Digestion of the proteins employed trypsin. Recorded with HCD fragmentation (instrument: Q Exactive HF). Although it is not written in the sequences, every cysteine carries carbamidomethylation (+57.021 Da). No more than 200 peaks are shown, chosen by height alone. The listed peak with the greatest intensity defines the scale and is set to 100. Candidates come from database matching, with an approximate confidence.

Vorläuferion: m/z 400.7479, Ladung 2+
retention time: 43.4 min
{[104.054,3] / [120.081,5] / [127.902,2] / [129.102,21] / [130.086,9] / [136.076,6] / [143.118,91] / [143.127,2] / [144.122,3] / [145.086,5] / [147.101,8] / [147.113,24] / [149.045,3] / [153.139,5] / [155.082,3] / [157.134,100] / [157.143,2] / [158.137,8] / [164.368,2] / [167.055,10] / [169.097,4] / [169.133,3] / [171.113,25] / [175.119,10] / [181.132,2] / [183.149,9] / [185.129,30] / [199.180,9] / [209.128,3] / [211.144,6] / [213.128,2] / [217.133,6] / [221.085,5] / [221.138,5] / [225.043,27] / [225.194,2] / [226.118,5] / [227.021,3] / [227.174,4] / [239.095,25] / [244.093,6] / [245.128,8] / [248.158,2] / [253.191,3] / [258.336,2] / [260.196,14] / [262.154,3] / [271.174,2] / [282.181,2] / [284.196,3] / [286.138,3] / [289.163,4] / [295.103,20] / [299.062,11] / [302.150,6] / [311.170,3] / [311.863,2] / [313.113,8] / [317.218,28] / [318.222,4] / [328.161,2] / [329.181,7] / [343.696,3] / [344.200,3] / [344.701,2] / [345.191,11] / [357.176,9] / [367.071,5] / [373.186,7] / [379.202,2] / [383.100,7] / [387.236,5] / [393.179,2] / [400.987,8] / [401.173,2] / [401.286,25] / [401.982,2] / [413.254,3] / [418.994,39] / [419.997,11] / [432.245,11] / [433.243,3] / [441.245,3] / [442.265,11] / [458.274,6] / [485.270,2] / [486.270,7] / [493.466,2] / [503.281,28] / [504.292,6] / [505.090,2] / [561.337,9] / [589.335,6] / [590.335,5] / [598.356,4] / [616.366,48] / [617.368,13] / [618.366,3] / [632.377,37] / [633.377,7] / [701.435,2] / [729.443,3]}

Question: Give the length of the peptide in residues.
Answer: Peptide length = 8 residues.

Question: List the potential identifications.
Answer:
  ALLADGLK [near certain]

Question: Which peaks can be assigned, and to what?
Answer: [(147.113, "y1"), (260.196, "y2"), (317.218, "y3"), (432.245, "y4"), (503.281, "y5"), (616.366, "y6"), (185.129, "b2"), (129.102, "y1-H2O"), (130.086, "y1-NH3"), (485.270, "y5-H2O"), (598.356, "y6-H2O"), (157.134, "a2"), (244.093, "internal ADG"), (286.138, "internal DGL"), (357.176, "internal LADG"), (158.137, "a2 13C"), (318.222, "y3 13C"), (617.368, "y6 13C"), (618.366, "y6 13C2")]